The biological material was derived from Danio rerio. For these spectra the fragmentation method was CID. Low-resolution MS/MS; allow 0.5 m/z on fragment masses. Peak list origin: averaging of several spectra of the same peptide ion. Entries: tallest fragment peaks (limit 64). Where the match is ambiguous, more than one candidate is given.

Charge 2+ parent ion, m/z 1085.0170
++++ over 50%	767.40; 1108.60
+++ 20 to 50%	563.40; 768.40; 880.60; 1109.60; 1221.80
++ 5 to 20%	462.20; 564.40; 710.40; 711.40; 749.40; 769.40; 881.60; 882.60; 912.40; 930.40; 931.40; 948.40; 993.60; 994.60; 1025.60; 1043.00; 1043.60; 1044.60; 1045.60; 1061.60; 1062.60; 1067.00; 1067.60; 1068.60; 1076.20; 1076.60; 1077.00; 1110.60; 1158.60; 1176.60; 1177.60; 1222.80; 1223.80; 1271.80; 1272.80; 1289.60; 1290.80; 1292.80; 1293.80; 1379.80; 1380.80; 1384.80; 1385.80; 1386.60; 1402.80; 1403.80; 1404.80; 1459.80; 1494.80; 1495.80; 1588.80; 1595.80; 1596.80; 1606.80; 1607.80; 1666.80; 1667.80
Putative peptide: EELMATDSAIDILGFTGEEK
ID confidence: high, 99%
Runners-up: none found
Mods: none; Molecular formula: C93H149N21O36S; Intensity explained: 78%; Cleavages seen: 13 of 19
What each peak is:
767.40: y_7
1108.60: y_10
880.60: y_8
768.40: y_7 M+1
1109.60: y_10 M+1
563.40: y_5
1221.80: y_11
710.40: y_6
1402.80: b_13
993.60: y_9
1384.80: b_13-H2O
1043.60: b_10-H2O
1061.60: b_10
881.60: y_8 M+1
1076.20: precursor-H2O²⁺
1222.80: y_11 M+1
1379.80: y_13
1289.60: b_12
1403.80: b_13 M+1
1385.80: b_13-H2O M+1
1595.80: y_15
994.60: y_9 M+1
1380.80: y_13 M+1
1292.80: y_12
1494.80: y_14
462.20: y_4
948.40: b_9
1606.80: b_15
1293.80: y_12 M+1
1666.80: y_16
930.40: b_9-H2O
1588.80: b_15-H2O
564.40: y_5 M+1
711.40: y_6 M+1
1044.60: b_10-H2O M+1
1596.80: y_15 M+1
1176.60: b_11
1667.80: y_16 M+1
1495.80: y_14 M+1
1062.60: b_10 M+1
1607.80: b_15 M+1
749.40: y_7-H2O
1158.60: b_11-H2O
1459.80: b_14
1177.60: b_11 M+1